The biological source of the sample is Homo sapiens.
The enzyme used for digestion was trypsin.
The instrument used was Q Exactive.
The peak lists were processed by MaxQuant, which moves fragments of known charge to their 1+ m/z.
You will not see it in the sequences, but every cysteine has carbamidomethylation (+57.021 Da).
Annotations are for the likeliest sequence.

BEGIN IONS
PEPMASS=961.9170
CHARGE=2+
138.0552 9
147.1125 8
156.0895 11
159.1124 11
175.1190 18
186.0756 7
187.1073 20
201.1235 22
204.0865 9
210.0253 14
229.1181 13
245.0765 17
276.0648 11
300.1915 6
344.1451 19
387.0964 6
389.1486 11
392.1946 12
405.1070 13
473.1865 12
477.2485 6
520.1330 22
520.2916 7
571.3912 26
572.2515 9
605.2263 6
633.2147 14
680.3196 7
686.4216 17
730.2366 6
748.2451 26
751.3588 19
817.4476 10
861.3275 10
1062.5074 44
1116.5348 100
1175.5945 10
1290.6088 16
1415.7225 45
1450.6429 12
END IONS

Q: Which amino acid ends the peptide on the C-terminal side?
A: Residue: lysine (K).

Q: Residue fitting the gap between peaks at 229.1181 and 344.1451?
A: The observed gap, 115.0270, agrees with the residue mass of aspartate (D), 115.0269.

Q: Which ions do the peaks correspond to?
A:
147.1125  y1 +K
392.1946  y4 +GGM
520.2916  y5 +K
680.3196  y6 +C
751.3588  y7 +A
1062.5074  y10 +VPD
1175.5945  y11 +I
1290.6088  y12 +D
1450.6429  y13 +C
229.1181  b2 +DI
344.1451  b3 +D
473.1865  b4 +E
633.2147  b5 +C
748.2451  b6 +D
861.3275  b7 +I
730.2366  b6-18
201.1235  a2
605.2263  a5
387.0964  internal DEC-18
389.1486  internal CDI
405.1070  internal DEC
520.1330  internal DECD
572.2515  internal PDACK

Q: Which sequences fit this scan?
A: DIDECDIVPDACKGGMK (0.98)

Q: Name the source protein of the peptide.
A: EGF-containing fibulin-like extracellular matrix protein 1 (EFEMP1, Q12805), residues 44 to 60.

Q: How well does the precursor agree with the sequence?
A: The calculated m/z comes out at 961.9183, for an error of -1.3 ppm.